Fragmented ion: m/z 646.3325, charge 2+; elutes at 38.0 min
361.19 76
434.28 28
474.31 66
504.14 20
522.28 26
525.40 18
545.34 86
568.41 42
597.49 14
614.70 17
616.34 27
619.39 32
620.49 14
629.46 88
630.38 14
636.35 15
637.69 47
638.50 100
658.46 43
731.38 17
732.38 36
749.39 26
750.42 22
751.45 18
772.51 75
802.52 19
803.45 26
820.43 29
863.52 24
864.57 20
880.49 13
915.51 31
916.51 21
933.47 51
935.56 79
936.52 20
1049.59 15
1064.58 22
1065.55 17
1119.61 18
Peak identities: y4 = 522.28 | y7 = 863.52 | precursor-H2O++ = 637.69
Best candidate: SGVGQIEVM[Oxidation]DLK
Probability correct: 90%
Precursor mass error: +1.2 ppm
Intensity explained: 7%
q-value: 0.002
Precursor neutral mass: 1290.650 Da

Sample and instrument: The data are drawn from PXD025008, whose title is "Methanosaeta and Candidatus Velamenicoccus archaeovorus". Differential ultracentrifugation (10 000 S and 100 S), protein extraction, SDS-PAGE with 10 slices per lane, in-gel trypsin digestion, C18 ZipTip cleanup, Easy-nLC II nano-HPLC with LTQ Orbitrap Velos MS/MS. Recorded for this sample: run type: fraction series; organism: Methanosaeta and Candidatus Velamenicoccus archaeovorus (enrichment culture); material: cells; medium: methanogenic medium with limonene as carbon source; fraction: gel slice 10. The sample was digested using trypsin. Mass spectrometer LTQ Orbitrap Velos, fragmentation CID. Low-resolution MS/MS; allow 0.5 m/z on fragment masses.